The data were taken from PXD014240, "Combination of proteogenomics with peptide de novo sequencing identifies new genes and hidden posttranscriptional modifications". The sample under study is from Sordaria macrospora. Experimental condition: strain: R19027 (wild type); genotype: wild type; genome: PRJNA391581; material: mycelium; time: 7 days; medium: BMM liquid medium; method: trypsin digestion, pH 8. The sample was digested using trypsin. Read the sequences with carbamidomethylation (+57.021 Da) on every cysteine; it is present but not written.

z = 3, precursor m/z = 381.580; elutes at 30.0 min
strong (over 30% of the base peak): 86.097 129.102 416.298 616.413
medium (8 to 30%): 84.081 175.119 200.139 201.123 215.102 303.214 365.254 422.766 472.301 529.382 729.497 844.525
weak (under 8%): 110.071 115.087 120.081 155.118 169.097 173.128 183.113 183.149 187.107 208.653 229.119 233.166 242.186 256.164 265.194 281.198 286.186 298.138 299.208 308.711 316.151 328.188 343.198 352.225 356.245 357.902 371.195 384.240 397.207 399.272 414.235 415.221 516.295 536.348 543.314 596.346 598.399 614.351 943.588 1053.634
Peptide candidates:
1) AKVDLSILKR (confidence 99%)
Mods: none
Molecular formula: C51H95N15O14
Calculated mass: 1141.7183 Da
Bond coverage: 9 of 9
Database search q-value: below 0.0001
Source protein: C-1-tetrahydrofolate synthase, cytoplasmic (SMACR_06300, A0A8S9A023)
Organism: Sordaria macrospora
What each peak is: 84.08: immonium K-NH3, 86.10: immonium L/I, 173.13: int LS-CO, 175.12: y(1), 183.11: b(2)-NH3, 187.11: int VD-CO, 200.14: b(2), 201.12: int LS, 208.65: y(3)++, 215.10: int VD, 229.12: int DL, 242.19: int LK, 265.19: y(4)++, 281.20: b(3)-H2O, 286.19: y(2)-NH3, 298.14: int DLS-H2O, 299.21: b(3), 303.21: y(2), 308.71: y(5)++, 316.15: int DLS, 328.19: int VDL, 343.20: int KVD, 356.25: y(6)-H2O++, 357.90: y(9)+++, 365.25: y(6)++, 397.21: b(4)-NH3, 399.27: y(3)-NH3, 414.24: b(4), 415.22: int VDLS, 416.30: y(3), 422.77: y(7)++, 472.30: y(8)++, 529.38: y(4), 536.35: y(9)++, 596.35: b(6)-H2O, 598.40: y(5)-H2O, 614.35: b(6), 616.41: y(5), 729.50: y(6), 844.53: y(7), 943.59: y(8)